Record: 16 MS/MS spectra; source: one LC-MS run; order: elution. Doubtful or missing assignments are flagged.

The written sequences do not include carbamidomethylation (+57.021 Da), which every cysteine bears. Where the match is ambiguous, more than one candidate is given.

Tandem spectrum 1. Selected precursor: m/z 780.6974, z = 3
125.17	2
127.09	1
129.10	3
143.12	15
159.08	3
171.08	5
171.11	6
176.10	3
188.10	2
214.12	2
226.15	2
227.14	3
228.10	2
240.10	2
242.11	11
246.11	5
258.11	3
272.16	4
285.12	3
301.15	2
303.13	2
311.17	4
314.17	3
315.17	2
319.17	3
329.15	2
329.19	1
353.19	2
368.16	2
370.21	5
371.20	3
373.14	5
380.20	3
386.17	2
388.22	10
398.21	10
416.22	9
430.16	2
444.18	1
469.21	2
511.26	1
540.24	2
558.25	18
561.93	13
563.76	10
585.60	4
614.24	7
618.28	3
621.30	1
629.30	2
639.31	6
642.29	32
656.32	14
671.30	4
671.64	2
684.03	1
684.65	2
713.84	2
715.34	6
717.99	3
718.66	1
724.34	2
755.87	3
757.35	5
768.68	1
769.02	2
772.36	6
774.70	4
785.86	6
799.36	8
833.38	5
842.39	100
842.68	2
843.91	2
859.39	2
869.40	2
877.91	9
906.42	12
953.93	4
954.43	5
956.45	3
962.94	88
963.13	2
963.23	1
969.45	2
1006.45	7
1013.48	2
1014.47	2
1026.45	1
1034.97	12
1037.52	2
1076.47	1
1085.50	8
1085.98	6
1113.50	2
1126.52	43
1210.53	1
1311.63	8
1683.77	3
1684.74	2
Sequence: GLTGSP(+15.99)GAP(+15.99)GSDGKP(+15.99)GPSGPP(+15.99)GESGR (leaning, 75%)
Observed mass: 2339.070 Da
Assigned peaks:
  143.12 a2
  159.08 int TG
  171.08 int P(+15.99)G
  171.11 b2
  228.10 int TGS-H2O
  240.10 int GSP(+15.99)-H2O
  242.11 int P(+15.99)GA
  246.11 int TGS
  258.11 int GSP(+15.99)
  272.16 b3
  301.15 int DGK
  311.17 b4-H2O
  319.17 y3
  329.15 int SP(+15.99)GA
  373.14 int P(+15.99)GSD
  388.22 a5
  398.21 b5-H2O
  416.22 b5
  430.16 int P(+15.99)GSDG
  444.18 int P(+15.99)GESG
  511.26 b6-H2O
  558.25 int P(+15.99)GSDGK
  563.76 y12++
  618.28 y6
  639.31 b8-H2O
  656.32 y14++
  713.84 y15++
  715.34 y7
  757.35 y16++
  772.36 y8
  774.70 precursor-H2O+++
  785.86 y17++
  833.38 y18-H2O++
  842.39 y18++
  859.39 y9
  877.91 y19++
  906.42 y20++
  953.93 y21-H2O++
  954.43 y21-NH3++
  956.45 y10
  962.94 y21++
  1006.45 y22++
  1026.45 y23-NH3++
  1034.97 y23++
  1085.50 y24++
  1126.52 y12
  1311.63 y14
  1683.77 y18

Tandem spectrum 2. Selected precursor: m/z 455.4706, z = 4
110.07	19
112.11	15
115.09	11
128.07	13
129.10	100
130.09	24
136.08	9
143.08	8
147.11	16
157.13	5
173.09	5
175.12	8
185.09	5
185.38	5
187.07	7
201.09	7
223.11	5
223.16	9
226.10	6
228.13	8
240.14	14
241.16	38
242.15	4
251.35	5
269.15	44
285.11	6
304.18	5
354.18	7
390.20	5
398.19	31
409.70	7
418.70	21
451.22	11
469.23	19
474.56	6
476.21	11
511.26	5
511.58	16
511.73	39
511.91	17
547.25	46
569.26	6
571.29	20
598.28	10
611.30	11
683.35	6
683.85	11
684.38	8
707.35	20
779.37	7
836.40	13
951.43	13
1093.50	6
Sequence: (+26.02)-LEEAEKAADESERGMK (fairly confident, 85%)
Modified residues: an acetaldehyde adduct on the N-terminus; Calculated monoisotopic mass: 1817.8465 Da; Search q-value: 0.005; Observed mass: 1817.853 Da
Assigned peaks:
  112.11 a1
  115.09 int AA-CO
  129.10 y1-H2O
  130.09 y1-NH3
  143.08 int AA
  147.11 y1
  173.09 int EA-CO
  187.07 int AD
  201.09 int EA
  241.16 a2
  269.15 b2
  354.18 y6++
  390.20 b7-H2O++
  398.19 b3
  409.70 y7-H2O++
  418.70 y7++
  451.22 b4-H2O
  469.23 b4
  474.56 y13+++
  476.21 y8++
  511.73 y9++
  547.25 y10++
  598.28 b5
  611.30 y11++
  707.35 y6
  836.40 y7
  951.43 y8
  1093.50 y10

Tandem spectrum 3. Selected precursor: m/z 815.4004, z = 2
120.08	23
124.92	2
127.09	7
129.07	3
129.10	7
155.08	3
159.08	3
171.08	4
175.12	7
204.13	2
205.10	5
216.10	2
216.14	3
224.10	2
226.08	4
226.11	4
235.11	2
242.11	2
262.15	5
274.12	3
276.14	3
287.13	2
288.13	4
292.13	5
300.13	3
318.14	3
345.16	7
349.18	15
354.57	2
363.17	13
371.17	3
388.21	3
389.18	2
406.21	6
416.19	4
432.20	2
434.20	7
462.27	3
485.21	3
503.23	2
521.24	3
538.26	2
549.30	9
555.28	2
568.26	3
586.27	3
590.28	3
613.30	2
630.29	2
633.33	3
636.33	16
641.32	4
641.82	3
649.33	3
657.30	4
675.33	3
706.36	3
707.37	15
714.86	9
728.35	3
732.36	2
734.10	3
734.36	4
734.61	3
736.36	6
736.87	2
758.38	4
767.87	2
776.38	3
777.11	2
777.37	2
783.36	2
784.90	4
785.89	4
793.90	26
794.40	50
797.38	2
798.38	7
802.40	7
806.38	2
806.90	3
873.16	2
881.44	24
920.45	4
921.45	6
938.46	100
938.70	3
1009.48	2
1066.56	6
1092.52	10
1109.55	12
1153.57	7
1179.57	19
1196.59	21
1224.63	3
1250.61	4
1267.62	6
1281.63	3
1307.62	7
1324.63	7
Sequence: ASFGASK(+43.01)GSSASSISSR (fairly confident, 90%)
Modified residues: carbamylation on K7; Calculated monoisotopic mass: 1628.7754 Da; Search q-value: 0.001; Protein match: Desmin (DES, A0A6J0THG0); Organism: Pogona vitticeps; Observed mass: 1628.786 Da
Assigned peaks:
  120.08 imm F
  129.07 int GA
  159.08 b2
  175.12 y1
  205.10 int FG
  216.10 int GAS
  235.11 int SF
  262.15 y2
  274.12 int SFG-H2O
  276.14 int FGA
  288.13 b3-H2O
  292.13 int SFG
  345.16 b4-H2O
  349.18 y3
  363.17 b4
  389.18 y8-NH3++
  406.21 a5
  416.19 b5-H2O
  434.20 b5
  462.27 y4
  503.23 b6-H2O
  521.24 b6
  549.30 y5
  555.28 y11++
  590.28 y12-NH3++
  636.33 y6
  707.37 y7
  728.35 b16++
  736.36 y15++
  776.38 y8-H2O
  777.37 y8-NH3
  794.40 y8
  806.38 precursor-H2O++
  881.44 y9
  920.45 y10-H2O
  938.46 y10
  1092.52 y11-NH3
  1109.55 y11
  1179.57 y12-NH3
  1196.59 y12
  1250.61 y13-NH3
  1267.62 y13
  1281.63 b14
  1307.62 y14-NH3
  1324.63 y14

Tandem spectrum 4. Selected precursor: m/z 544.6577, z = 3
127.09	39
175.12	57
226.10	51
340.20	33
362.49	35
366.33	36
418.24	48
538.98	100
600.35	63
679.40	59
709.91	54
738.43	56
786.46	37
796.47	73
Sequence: RGPPSLARPVPAGTVR as its M+1 isotope (fairly confident, 85%)
Modified residues: none; Calculated monoisotopic mass: 1629.9427 Da; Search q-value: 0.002; Protein match: Synemin (SYNM, A0ABM5EWV9); Organism: Pogona vitticeps; Observed mass: 1630.951 Da (M+1 peak)
Assigned peaks:
  175.12 y1
  340.20 b7++
  418.24 b8++
  600.35 y6
  679.40 b7
  796.47 y8

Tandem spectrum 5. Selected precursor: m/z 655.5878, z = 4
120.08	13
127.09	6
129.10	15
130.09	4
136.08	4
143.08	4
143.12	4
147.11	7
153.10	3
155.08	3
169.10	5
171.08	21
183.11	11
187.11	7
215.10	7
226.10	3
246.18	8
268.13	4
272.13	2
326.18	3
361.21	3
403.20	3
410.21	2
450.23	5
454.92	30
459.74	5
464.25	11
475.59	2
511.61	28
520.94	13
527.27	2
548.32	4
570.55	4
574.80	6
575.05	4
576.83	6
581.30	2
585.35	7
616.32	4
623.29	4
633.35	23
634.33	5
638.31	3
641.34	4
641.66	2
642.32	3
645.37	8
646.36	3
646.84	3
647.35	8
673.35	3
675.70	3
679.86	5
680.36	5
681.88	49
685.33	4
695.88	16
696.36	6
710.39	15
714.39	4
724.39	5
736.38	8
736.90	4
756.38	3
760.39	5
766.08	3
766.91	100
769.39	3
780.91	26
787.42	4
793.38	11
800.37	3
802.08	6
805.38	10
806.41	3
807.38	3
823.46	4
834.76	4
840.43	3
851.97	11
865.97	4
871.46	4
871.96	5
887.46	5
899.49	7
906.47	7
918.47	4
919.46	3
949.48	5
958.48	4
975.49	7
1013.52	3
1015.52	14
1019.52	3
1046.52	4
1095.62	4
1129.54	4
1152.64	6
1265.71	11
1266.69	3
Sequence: VDVGRDQEFTINTKGAGGQGQVDVK as its M+1 isotope (fairly confident, 85%)
Modified residues: none; Calculated monoisotopic mass: 2617.3096 Da; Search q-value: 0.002; Protein match: Filamin-C isoform X1 (FLNC, A0ABM5GLI9); Organism: Pogona vitticeps; Observed mass: 2618.322 Da (M+1 peak)
Assigned peaks:
  120.08 imm F
  129.10 y1-H2O
  130.09 y1-NH3
  147.11 y1
  187.11 a2
  215.10 b2
  246.18 y2
  361.21 y3
  642.32 b6
  645.37 y6
  679.86 y14++
  680.36 y14++ isotope
  802.08 y23+++
  840.43 y24+++
  887.46 y9
  1015.52 y11
  1046.52 y20++
  1129.54 b10-H2O

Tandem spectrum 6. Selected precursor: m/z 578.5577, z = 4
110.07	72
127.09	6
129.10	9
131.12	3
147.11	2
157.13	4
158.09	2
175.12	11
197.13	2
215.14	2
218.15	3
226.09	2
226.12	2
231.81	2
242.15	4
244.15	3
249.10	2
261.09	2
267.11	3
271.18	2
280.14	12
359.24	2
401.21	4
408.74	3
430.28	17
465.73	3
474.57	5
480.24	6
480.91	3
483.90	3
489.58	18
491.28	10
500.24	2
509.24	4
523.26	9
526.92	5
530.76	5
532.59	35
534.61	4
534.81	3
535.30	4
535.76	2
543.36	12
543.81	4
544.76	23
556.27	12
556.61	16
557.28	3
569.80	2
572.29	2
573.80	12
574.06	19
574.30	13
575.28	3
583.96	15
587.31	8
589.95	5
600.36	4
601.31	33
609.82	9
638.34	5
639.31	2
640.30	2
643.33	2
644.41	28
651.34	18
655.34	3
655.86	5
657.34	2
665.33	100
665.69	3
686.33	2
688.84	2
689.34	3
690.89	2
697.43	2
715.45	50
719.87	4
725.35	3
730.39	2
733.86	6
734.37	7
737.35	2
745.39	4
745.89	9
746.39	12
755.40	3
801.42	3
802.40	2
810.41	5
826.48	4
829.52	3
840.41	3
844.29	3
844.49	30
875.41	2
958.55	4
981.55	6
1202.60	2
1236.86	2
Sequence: MRRDLEESALQHEATIAALR as its M+1 isotope (confident, 99%)
Modified residues: none; Calculated monoisotopic mass: 2309.1910 Da; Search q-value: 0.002; Protein match: Myosin-3 (LOC110075072, A0ABM5FM89); Organism: Pogona vitticeps; Observed mass: 2310.202 Da (M+1 peak)
Assigned peaks:
  110.07 imm H
  158.09 y1-NH3
  175.12 y1
  197.13 int TI-H2O
  215.14 int TI
  242.15 int LQ
  249.10 int HE-H2O
  267.11 int HE
  271.18 y2-NH3
  280.14 b4++
  359.24 y3
  401.21 b6++
  430.28 y4
  465.73 b7++
  489.58 b12+++
  491.28 y9++
  500.24 b8-H2O++
  509.24 b8++
  532.59 b13+++
  535.76 b9-H2O++
  543.36 y5
  544.76 b9++
  556.27 b14+++
  556.61 b14+++ isotope
  573.80 precursor-H2O++++
  574.06 precursor-NH3++++
  589.95 b15+++
  601.31 b10++
  644.41 y6
  651.34 b17+++
  655.34 b5-NH3
  665.33 b11++
  690.89 y13++
  715.45 y7
  725.35 b12-NH3++
  733.86 b12++
  755.40 y14++
  826.48 y8-H2O
  844.49 y8
  981.55 y9

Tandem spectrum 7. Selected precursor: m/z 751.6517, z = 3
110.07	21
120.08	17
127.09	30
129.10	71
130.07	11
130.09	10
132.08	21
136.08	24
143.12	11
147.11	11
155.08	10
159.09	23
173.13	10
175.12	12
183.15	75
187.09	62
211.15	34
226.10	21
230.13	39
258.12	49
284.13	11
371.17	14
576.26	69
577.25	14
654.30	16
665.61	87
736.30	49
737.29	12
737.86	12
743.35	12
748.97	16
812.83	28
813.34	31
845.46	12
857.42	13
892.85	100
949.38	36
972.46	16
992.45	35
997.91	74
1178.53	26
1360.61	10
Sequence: AWPLCSDDEWGAKCPSGCR as its M+1 isotope (confident, 99%)
Modified residues: only the fixed ones; Calculated monoisotopic mass: 2250.9245 Da; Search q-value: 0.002; Protein match: Fibrinogen alpha chain (FGA, A0A6J0SKZ0); Organism: Pogona vitticeps; Observed mass: 2251.933 Da (M+1 peak)
Assigned peaks:
  159.09 imm W
  175.12 y1
  183.15 int PL-CO
  211.15 int PL
  230.13 a2
  258.12 b2
  371.17 int PLC
  576.26 y5
  654.30 y11++
  665.61 y17+++
  736.30 y6
  812.83 y14++
  813.34 y14++ isotope
  892.85 y15++
  949.38 y16++
  992.45 y9
  997.91 y17++
  1178.53 y10

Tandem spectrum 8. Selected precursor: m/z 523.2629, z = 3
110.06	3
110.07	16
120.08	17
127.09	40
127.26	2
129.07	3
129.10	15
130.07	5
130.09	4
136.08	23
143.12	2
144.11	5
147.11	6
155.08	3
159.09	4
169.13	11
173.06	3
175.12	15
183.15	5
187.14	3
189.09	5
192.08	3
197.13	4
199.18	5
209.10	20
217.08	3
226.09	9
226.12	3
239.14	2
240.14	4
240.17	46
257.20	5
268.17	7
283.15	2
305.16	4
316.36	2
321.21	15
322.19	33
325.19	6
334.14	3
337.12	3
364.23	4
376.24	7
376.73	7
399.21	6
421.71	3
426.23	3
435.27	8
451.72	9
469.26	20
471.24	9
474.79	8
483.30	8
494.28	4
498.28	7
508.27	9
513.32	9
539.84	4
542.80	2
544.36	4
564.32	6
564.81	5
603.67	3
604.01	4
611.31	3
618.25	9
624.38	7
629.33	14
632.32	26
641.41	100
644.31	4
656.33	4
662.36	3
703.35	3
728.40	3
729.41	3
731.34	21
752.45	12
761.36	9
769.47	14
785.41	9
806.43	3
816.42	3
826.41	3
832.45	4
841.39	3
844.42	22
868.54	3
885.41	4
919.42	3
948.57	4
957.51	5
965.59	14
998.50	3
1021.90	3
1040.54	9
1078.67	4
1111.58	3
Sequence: AHLIENQEYFFR as its M+1 isotope (leaning, 75%); AHLIEN(+0.98)QEYFFR (doubtful, 20%)
Protein match: Titin (TTN, A0ABM5EUM0); Organism: Pogona vitticeps; Observed mass: 1566.767 Da (M+1 peak)
Assigned peaks (top candidate):
  110.07 imm H
  120.08 imm F
  136.08 imm Y
  175.12 y1
  209.10 b2
  305.16 y2-NH3
  322.19 b3
  364.23 int HLI
  435.27 b4
  469.26 y3
  564.32 b5
  632.32 y4
  761.36 y5

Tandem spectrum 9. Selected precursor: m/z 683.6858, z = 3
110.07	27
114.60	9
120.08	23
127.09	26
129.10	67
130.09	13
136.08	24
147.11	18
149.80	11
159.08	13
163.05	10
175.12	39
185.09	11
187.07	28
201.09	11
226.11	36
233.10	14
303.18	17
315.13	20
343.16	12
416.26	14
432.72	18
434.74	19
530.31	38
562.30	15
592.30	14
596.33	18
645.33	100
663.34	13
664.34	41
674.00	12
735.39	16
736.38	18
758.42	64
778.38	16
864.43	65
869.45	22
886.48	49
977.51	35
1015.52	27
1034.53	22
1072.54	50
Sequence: (+26.02)-KHADSVAELGEQIDNLQR (tentative, 50%)
Observed mass: 2048.036 Da
Assigned peaks:
  110.07 imm H
  159.08 int AD-CO
  175.12 y1
  187.07 int AD
  201.09 int AE
  315.13 int GEQ
  343.16 int IDN
  416.26 y3
  432.72 b8++
  434.74 y7-H2O++
  530.31 y4
  645.33 y5
  664.34 b6
  735.39 b7
  758.42 y6
  864.43 b8
  869.45 y7-NH3
  886.48 y7
  977.51 b9
  1015.52 y8
  1034.53 b10
  1072.54 y9

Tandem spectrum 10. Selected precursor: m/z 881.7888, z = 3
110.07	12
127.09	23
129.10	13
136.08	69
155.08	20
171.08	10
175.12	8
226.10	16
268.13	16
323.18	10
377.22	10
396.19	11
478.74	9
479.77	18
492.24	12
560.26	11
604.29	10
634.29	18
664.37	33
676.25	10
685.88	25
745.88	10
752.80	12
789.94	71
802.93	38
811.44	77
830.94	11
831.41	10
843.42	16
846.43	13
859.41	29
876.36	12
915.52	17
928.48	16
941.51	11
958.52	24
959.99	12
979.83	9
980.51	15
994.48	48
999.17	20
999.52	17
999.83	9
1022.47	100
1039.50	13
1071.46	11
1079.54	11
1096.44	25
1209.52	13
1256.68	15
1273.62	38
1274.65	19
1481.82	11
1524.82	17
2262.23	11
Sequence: GAYARDPQYPPGPPAFPK(+43.01)VVDTTR (doubtful, 35%)
Observed mass: 2642.345 Da
Assigned peaks:
  127.09 int PG-CO
  136.08 imm Y
  155.08 int PG
  175.12 y1
  377.22 y3
  479.77 y8++
  492.24 y4
  560.26 b10++
  634.29 b6
  685.88 y12++
  802.93 y15-NH3++
  811.44 y15++
  831.41 a8
  843.42 b16++
  859.41 b8
  941.51 y8-NH3
  958.52 y8
  994.48 a9
  1022.47 b9
  1256.68 y11-NH3
  1524.82 y14

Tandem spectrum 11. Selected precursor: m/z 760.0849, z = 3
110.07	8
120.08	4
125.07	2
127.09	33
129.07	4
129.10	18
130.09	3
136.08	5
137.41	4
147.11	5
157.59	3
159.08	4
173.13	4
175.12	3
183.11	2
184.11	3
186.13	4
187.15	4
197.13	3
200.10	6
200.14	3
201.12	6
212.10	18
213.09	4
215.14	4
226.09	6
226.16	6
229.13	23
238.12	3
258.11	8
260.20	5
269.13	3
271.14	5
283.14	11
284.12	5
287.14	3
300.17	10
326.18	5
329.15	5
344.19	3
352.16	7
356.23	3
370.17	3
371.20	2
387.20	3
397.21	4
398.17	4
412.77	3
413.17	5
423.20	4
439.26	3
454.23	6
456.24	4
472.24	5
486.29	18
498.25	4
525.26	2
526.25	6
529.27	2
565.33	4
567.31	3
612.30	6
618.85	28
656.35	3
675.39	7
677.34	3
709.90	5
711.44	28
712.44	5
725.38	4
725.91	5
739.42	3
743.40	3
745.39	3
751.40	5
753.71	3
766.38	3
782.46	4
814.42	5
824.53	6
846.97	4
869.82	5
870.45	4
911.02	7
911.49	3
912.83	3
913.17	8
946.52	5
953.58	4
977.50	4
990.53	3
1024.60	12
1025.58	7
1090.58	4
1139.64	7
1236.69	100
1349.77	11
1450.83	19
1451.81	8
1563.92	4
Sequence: GK(+43.01)ASAGAEITLPDAELPKPELK (fairly confident, 90%)
Modified residues: carbamylation on K2; Calculated monoisotopic mass: 2277.2216 Da; Protein match: Protein AHNAK2 isoform X1 (AHNAK2, A0ABM5FBR1); Organism: Pogona vitticeps; Observed mass: 2277.233 Da
Assigned peaks:
  129.07 int AG
  129.10 y1-H2O
  130.09 y1-NH3
  147.11 y1
  159.08 int AS
  187.15 int IT-CO
  197.13 int IT-H2O
  200.10 int AGA
  212.10 b2-NH3
  213.09 int PD
  215.14 int IT
  226.16 int PK
  229.13 b2
  258.11 int GAE
  260.20 y2
  283.14 b3-NH3
  284.12 int PDA
  300.17 b3
  329.15 int AGAE
  356.23 y6++
  370.17 b4-NH3
  387.20 b4
  397.21 int LPDA
  412.77 y7++
  413.17 int PDAE
  456.24 b10-H2O++
  486.29 y4
  526.25 int PDAEL
  565.33 int PKPEL
  618.85 y11++
  675.39 y12++
  711.44 y6
  725.91 y13++
  782.46 y14++
  824.53 y7
  846.97 y15++
  911.02 y17++
  946.52 y18++
  953.58 y8
  1024.60 y9
  1139.64 y10
  1236.69 y11
  1349.77 y12
  1450.83 y13
  1563.92 y14

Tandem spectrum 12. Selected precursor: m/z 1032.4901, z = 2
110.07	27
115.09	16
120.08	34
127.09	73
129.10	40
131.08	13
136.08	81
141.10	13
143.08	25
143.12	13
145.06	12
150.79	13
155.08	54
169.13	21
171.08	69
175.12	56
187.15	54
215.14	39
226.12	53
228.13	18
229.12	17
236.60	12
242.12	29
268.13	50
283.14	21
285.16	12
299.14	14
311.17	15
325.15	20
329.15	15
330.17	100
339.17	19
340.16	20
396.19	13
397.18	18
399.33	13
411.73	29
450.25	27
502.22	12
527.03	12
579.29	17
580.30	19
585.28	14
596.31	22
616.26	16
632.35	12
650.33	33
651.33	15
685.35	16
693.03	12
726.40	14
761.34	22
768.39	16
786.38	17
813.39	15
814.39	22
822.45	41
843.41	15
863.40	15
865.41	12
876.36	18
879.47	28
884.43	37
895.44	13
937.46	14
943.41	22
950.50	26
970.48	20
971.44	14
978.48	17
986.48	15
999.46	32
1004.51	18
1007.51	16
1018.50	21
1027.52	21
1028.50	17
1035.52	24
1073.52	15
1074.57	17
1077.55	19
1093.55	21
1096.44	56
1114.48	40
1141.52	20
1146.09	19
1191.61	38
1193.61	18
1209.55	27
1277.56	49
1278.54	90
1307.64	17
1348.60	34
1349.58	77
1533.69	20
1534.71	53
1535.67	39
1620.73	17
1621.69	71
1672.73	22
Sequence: TIDLSGQAYDDAYAEFQR as its M+1 isotope (fairly confident, 85%)
Modified residues: none; Calculated monoisotopic mass: 2061.9280 Da; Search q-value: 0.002; Observed mass: 2062.966 Da (M+1 peak)
Assigned peaks:
  120.08 imm F
  136.08 imm Y
  175.12 y1
  187.15 a2
  215.14 b2
  330.17 b3
  450.25 y3
  579.29 y4
  580.30 y4 isotope
  650.33 y5
  768.39 b8-H2O
  813.39 y6
  814.39 y6 isotope
  884.43 y7
  999.46 y8
  1114.48 y9
  1277.56 y10
  1348.60 y11

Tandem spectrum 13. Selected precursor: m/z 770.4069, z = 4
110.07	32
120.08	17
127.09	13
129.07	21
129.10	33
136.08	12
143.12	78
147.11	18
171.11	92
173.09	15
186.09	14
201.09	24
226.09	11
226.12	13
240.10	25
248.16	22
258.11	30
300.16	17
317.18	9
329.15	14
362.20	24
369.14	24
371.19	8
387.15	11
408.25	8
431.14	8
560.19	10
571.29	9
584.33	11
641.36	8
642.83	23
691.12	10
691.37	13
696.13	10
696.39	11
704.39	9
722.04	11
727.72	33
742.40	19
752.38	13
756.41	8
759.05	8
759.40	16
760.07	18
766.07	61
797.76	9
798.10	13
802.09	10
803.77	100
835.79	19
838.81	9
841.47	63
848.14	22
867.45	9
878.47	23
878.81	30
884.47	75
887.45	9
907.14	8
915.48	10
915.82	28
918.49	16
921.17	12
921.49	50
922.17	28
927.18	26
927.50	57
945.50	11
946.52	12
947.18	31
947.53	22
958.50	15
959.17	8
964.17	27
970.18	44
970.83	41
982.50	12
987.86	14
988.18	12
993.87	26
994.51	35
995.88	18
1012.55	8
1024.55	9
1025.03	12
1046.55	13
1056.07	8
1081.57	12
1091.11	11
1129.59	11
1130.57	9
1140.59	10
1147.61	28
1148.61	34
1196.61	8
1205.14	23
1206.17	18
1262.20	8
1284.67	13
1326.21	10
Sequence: VAEQELLDASERVQLLHTQNTS(+27.99)LINTK (leaning, 65%); VAEQELLDASERVQLLHTQNT(+27.99)SLINTK (doubtful, 20%)
Observed mass: 3077.598 Da
Assigned peaks (top candidate):
  110.07 imm H
  129.10 y1-H2O
  143.12 a2
  147.11 y1
  171.11 b2
  173.09 y3-NH3++
  201.09 int AE
  240.10 int EQ-H2O
  248.16 y2
  258.11 int EQ
  300.16 b3
  329.15 int AEQ
  362.20 y3
  369.14 int EQE-H2O
  371.19 int QEL
  387.15 int EQE
  642.83 y11++
  727.72 y19+++
  759.05 b20+++
  766.07 y20+++
  803.77 y21+++
  841.47 y22+++
  884.47 y23+++
  918.49 y8
  947.53 y16++
  970.18 y25+++
  993.87 y26+++
  1046.55 y9
  1129.59 y10-H2O
  1130.57 y10-NH3
  1147.61 y10
  1148.61 y20++
  1205.14 y21++
  1284.67 y11
  1326.21 y23++

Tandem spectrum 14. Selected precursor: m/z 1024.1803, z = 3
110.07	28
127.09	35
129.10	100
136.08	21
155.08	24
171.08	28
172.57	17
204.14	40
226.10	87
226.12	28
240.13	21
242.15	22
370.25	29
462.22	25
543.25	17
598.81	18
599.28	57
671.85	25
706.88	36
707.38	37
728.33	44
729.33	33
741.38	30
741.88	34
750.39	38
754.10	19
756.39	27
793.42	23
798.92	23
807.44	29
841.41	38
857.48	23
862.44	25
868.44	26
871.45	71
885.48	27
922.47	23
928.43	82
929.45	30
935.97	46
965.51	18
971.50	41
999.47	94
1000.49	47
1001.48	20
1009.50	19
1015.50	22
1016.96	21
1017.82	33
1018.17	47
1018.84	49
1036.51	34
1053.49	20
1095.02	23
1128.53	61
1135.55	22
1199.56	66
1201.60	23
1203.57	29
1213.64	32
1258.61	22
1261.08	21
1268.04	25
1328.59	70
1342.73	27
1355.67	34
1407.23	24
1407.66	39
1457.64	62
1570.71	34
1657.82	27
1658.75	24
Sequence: KQIEQEKSELQASLEEAEASLEHEEGK as its M+1 isotope (fairly confident, 90%)
Modified residues: none; Calculated monoisotopic mass: 3068.4786 Da; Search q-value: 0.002; Observed mass: 3069.519 Da (M+1 peak)
Assigned peaks:
  110.07 imm H
  129.10 y1-H2O
  204.14 y2
  240.13 b2-NH3
  242.15 int QI
  370.25 b3
  462.22 y4
  598.81 b10-NH3++
  599.28 y5
  706.88 b12++
  707.38 b12++ isotope
  728.33 y6
  729.33 y13++
  741.38 b13-H2O++
  741.88 b13-NH3++
  750.39 b13++
  756.39 b6
  841.41 y7
  862.44 b15-H2O++
  871.45 b15++
  928.43 y8
  935.97 b16++
  971.50 b8
  999.47 y9
  1017.82 precursor-H2O+++
  1018.17 precursor-NH3+++
  1128.53 y10
  1199.56 y11
  1213.64 b10
  1328.59 y12
  1457.64 y13
  1570.71 y14

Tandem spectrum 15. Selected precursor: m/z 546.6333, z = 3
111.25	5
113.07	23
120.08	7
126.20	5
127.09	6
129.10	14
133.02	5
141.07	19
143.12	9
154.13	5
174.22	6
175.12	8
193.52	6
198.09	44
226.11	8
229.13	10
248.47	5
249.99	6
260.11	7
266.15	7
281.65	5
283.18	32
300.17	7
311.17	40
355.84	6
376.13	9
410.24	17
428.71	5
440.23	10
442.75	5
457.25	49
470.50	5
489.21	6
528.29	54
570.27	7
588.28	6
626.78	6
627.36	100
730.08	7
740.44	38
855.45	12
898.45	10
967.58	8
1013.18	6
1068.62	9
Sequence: (+43.01)-PGIVCTNLLVAPGQR (fairly confident, 85%)
Modified residues: carbamylation on the N-terminus; Calculated monoisotopic mass: 1636.8719 Da; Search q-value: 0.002; Protein match: Galectin (LGALS1, A0A6J0T442); Organism: Pogona vitticeps; Observed mass: 1636.878 Da
Assigned peaks:
  113.07 a1
  141.07 b1
  175.12 y1
  198.09 b2
  229.13 y4++
  260.11 int VC
  283.18 a3
  311.17 b3
  376.13 int CTN
  410.24 b4
  440.23 y4-NH3
  457.25 y4
  489.21 int CTNL
  528.29 y5
  570.27 b5
  627.36 y6
  740.44 y7
  898.45 b8
  967.58 y9
  1068.62 y10

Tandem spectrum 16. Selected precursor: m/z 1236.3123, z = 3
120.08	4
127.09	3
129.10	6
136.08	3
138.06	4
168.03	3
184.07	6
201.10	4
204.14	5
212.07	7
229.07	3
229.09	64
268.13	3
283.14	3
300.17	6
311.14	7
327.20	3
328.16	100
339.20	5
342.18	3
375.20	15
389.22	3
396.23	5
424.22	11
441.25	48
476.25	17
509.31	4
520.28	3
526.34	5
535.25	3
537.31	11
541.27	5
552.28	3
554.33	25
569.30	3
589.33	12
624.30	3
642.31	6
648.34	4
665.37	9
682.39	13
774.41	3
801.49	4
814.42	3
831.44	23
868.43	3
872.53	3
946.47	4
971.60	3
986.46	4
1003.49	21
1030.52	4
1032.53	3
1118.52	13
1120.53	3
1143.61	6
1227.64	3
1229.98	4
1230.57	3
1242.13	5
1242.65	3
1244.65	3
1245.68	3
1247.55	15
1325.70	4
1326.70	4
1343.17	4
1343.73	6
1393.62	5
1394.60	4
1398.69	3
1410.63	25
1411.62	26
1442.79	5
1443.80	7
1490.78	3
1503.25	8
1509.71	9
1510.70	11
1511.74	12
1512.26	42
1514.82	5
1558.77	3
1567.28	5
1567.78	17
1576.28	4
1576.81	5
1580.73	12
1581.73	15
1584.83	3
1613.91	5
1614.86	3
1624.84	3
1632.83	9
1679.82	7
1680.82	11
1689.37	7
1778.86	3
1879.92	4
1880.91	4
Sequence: NNVLLQPLQ(+0.98)SDTPYKITVVAVYEDGDGGQLTGNGK as its M+2 isotope (fairly confident, 90%)
Modified residues: deamidation on Q9; Calculated monoisotopic mass: 3703.8581 Da; Protein match: Collagen alpha-1(XII) chain isoform X1 (COL12A1, A0ABM5GDJ7); Organism: Pogona vitticeps; Observed mass: 3705.915 Da (M+2 peak)
Assigned peaks:
  129.10 y1-H2O
  136.08 imm Y
  201.10 a2
  204.14 y2
  212.07 b2-NH3
  229.09 b2
  300.17 a3
  311.14 b3-NH3
  327.20 int NVL
  328.16 b3
  339.20 int LQP
  375.20 y4
  389.22 int PYK
  424.22 b4-NH3
  441.25 b4
  476.25 y5
  526.34 a5
  537.31 b5-NH3
  554.33 b5
  589.33 y6
  665.37 b6-NH3
  682.39 b6
  774.41 y8
  814.42 y9-NH3
  831.44 y9
  946.47 y10
  986.46 y11-NH3
  1003.49 y11
  1118.52 y12
  1247.55 y13
  1410.63 y14
  1411.62 y14 isotope
  1503.25 y29-H2O++
  1512.26 y29++
  1558.77 b29++
  1567.28 y30-H2O++
  1567.78 b14-NH3
  1576.28 y30++
  1580.73 y16
  1581.73 y16 isotope
  1632.83 y31++
  1689.37 y32++
  1778.86 y18
  1879.92 y19

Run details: The study's record names Anolis carolinensis and Pogona vitticeps. The study tests whether genes linked to claws (hair keratin homologs and epidermal differentiation complex genes EDYM1 and EDCCs) are expressed as proteins in lizard claws. Claws or claw-bearing toes and skin of the green anole and bearded dragon were compared by shotgun proteomics. Proteolysis: trypsin. Spectra were acquired by HCD fragmentation; the instrument was Orbitrap Exploris 480.